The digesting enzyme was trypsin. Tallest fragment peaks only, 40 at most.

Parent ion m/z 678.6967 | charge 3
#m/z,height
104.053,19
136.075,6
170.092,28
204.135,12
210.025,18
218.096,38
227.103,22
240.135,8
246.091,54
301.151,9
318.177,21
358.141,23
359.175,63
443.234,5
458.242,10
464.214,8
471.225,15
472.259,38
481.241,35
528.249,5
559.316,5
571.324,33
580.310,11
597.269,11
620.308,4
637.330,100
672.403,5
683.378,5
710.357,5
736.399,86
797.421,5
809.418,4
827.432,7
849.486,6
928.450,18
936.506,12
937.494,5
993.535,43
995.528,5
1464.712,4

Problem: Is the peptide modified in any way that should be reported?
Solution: No.

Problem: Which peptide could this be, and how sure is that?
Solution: NMIIVPEMIGSIVGVYNGK - 0.99

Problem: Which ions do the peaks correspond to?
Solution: imm. M = 104.05; imm. Y = 136.08; y2 = 204.14; a2 = 218.10; int. PE = 227.10; b2 = 246.09; y3-NH3 = 301.15; y3 = 318.18; int. PEM = 358.14; b3 = 359.18; y4-NH3 = 464.21; int. PEMI = 471.23; b4 = 472.26; y4 = 481.24; int. PEMIG = 528.25; b5 = 571.32; y5 = 580.31; y6-NH3 = 620.31; y6 = 637.33; y7 = 736.40; b7 = 797.42; y8 = 849.49; y9 = 936.51; y10 = 993.54